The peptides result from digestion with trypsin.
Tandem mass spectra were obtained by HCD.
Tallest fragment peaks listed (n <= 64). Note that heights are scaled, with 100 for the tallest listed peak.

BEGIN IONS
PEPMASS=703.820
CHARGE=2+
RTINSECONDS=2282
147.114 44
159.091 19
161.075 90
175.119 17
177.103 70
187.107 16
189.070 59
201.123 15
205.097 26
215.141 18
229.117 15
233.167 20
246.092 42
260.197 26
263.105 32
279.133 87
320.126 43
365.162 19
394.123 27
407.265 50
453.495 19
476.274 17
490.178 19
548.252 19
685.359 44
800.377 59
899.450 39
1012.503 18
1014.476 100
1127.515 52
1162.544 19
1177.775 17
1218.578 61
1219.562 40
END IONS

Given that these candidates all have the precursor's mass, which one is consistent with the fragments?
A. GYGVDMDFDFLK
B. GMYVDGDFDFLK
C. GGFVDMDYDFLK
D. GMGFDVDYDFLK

D fits best. Number of matched b and y ions: 3 for A, 5 for B, 5 for C and 10 for D.

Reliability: 99%
Ion assignments:
147.114 y1
161.075 a2
177.103 internal GF-CO
189.070 b2
205.097 internal GF
246.092 b3
260.197 y2
263.105 internal FD
320.126 internal GFD
394.123 internal DYD
407.265 y3
490.178 b5-H2O
685.359 y5
800.377 y6
899.450 y7
1014.476 y8
1218.578 y10